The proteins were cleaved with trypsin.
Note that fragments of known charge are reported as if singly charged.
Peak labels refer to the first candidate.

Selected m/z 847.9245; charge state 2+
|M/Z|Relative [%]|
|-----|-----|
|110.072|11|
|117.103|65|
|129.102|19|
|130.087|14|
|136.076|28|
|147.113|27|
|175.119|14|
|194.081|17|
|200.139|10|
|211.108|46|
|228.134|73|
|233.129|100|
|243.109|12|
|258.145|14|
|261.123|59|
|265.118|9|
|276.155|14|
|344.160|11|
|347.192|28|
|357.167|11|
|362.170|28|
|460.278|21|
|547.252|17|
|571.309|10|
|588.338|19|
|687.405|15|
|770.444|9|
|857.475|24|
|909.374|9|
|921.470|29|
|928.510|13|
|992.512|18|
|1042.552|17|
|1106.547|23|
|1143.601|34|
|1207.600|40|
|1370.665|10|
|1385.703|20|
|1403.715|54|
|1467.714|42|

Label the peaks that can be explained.
y_1 +K at 147.11 | y_2 +E at 276.16 | y_3 +A at 347.19 | y_4 +L at 460.28 | y_5 +Q at 588.34 | y_6 +V at 687.41 | y_8 +SM(+15.99) at 921.47 | y_9 +A at 992.51 | y_10 +N at 1106.55 | y_11 +T at 1207.60 | y_12 +Y at 1370.67 | y_13 +P at 1467.71 | b_2 +VQ at 228.13 | y_1-H2O at 129.10 | y_1-NH3 at 130.09 | y_2-H2O at 258.15 | y_5-NH3 at 571.31 | y_7-CH4SO at 770.44 | y_8-CH4SO at 857.48 | y_9-CH4SO at 928.51 | y_10-CH4SO at 1042.55 | y_11-CH4SO at 1143.60 | y_13-CH4SO at 1403.72 | b_2-NH3 at 211.11 | a_2 at 200.14 | int. PY-CO at 233.13 | int. PY at 261.12 | int. YT at 265.12 | int. PYT-H2O at 344.16 | int. PYT at 362.17 | int. PYTNA at 547.25 | immonium Y at 136.08

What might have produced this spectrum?
VQPYTNASM(+15.99)VQLAEK - very strong, 99%

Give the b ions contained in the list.
b2.

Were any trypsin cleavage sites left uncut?
None.

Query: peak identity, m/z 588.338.
The signal at m/z 588.338 is annotated y_5: the last 5 residues (QLAEK), charge 1+.

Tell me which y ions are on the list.
y1, y2, y3, y4, y5, y6, y8, y9, y10, y11, y12 and y13.